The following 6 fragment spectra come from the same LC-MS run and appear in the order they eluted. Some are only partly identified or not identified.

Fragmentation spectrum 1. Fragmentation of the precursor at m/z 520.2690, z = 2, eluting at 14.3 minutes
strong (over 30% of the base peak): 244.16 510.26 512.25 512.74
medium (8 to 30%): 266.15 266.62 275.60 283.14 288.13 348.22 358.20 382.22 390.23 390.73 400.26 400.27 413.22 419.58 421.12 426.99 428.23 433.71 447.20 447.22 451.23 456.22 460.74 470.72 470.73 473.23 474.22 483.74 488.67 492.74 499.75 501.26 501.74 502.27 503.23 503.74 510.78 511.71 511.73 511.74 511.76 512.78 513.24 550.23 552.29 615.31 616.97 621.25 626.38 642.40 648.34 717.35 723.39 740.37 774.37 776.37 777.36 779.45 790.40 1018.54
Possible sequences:
- EMHEIPRK (very weak)
Assigned peaks: 390.23 is y6(2+) | 400.26 is y3 | 447.22 is b7(2+) | 511.76 is prec-NH3(2+) | 642.40 is y5 | 779.45 is y6

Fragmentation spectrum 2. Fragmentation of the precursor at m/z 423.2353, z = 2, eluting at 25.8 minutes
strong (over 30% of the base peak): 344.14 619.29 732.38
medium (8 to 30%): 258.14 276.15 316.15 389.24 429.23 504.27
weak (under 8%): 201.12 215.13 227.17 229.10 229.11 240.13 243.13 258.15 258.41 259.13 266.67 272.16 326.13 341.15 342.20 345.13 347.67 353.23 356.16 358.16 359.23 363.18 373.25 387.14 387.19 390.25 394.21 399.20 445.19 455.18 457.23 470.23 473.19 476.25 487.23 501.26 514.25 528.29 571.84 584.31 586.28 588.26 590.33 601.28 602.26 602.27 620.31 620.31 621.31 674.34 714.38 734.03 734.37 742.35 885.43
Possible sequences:
- IIDDIEK (strong)
Formula: C37H64N8O14; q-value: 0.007
Assigned peaks: 243.13 is int. IE | 258.14 is y2-H2O | 259.13 is y2-NH3 | 342.20 is b3 | 344.14 is int. IDD | 358.16 is int. DIE | 389.24 is y3 | 429.23 is a4 | 457.23 is b4 | 473.19 is int. DDIE | 487.23 is y4-NH3 | 504.27 is y4 | 601.28 is y5-H2O | 602.26 is y5-NH3 | 619.29 is y5 | 732.38 is y6

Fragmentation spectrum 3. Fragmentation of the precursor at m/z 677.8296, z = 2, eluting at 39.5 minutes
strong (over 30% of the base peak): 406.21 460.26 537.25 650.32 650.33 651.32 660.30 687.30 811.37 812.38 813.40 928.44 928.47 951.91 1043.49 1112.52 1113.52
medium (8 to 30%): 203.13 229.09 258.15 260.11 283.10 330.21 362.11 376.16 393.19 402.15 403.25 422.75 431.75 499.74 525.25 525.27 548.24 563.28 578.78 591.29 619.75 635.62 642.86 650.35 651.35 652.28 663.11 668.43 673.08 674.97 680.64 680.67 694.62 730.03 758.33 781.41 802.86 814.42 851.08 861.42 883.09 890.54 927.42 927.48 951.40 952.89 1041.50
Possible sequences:
- ELANNYLMMQK (strong)
Formula: C58H95N15O18S2; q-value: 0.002
Assigned peaks: 406.21 is y3 | 537.25 is y4 | 548.24 is y9-NH3(2+) | 650.33 is y5 | 687.30 is b6-H2O | 813.40 is y6 | 1041.50 is y8 | 1112.52 is y9 | 1113.52 is y9+i

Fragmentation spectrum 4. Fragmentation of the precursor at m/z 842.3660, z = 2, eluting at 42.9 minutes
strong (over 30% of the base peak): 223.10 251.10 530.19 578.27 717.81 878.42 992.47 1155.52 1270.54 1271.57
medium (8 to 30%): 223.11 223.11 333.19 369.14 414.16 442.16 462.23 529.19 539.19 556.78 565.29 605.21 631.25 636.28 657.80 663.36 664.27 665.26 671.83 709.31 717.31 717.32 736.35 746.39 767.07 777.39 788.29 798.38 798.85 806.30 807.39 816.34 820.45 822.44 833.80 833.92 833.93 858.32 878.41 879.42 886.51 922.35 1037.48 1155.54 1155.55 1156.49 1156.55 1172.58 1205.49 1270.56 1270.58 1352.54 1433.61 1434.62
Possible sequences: no reliable match

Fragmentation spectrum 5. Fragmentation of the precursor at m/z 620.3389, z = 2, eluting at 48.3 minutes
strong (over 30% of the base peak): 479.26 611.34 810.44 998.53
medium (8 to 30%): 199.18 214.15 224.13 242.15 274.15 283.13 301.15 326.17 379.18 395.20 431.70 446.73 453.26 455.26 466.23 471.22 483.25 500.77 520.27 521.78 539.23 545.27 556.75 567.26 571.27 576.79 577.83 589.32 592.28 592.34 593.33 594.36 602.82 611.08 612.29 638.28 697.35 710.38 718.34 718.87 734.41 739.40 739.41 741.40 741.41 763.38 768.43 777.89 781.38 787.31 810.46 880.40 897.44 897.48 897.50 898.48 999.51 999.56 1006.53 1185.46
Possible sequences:
- QITSAFINFAK (strong)
Formula: C58H90N14O16; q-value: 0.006
Assigned peaks: 214.15 is a2 | 242.15 is b2 | 326.17 is b3-NH3 | 479.26 is y4 | 592.34 is y5 | 611.34 is prec-H2O(2+) | 739.41 is y6 | 810.44 is y7 | 897.48 is y8 | 998.53 is y9

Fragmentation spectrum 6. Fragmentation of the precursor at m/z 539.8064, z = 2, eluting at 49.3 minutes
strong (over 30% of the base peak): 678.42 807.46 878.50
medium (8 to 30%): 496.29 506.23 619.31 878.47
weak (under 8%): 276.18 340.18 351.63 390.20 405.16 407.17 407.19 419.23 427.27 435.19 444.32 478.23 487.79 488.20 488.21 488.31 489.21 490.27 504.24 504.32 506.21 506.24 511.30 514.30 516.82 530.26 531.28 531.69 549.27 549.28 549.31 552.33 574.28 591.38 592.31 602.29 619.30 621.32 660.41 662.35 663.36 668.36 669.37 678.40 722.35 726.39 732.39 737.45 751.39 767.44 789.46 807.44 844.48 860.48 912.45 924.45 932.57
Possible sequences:
- SIAESFALLK (strong)
Formula: C50H83N11O15; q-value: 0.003
Assigned peaks: 419.23 is int. SFAL | 435.19 is int. AESF | 444.32 is y4 | 487.79 is y9-NH3(2+) | 496.29 is y9(2+) | 591.38 is y5 | 660.41 is y6-H2O | 678.42 is y6 | 789.46 is y7-H2O | 807.46 is y7 | 860.48 is y8-H2O | 878.50 is y8

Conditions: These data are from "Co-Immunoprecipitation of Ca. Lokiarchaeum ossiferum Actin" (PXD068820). Biological source: Candidatus Lokiarchaeum ossiferum. The study asks which proteins interact with the archaeal actin homologue (Lokiactin) in the Asgard archaeon Candidatus Lokiarchaeum ossiferum, as part of work on actin-dependent protrusion dynamics and crawling motility. Formaldehyde-crosslinked enrichment cultures were lysed, and Lokiactin complexes were immunoprecipitated with an anti-Lokiactin antibody, with IgG beads as the negative control, in replicate pull-downs. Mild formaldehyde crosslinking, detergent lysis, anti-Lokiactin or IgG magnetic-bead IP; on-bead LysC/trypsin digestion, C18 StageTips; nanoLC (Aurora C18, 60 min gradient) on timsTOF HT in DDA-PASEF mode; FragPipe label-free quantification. Recorded for this sample: material: formaldehyde-crosslinked cell lysate; treatment: anti-Lokiactin antibody pull-down; extract: immunoprecipitation, on-bead digest. Protein cleavage by trypsin. Recorded on timsTOF HT.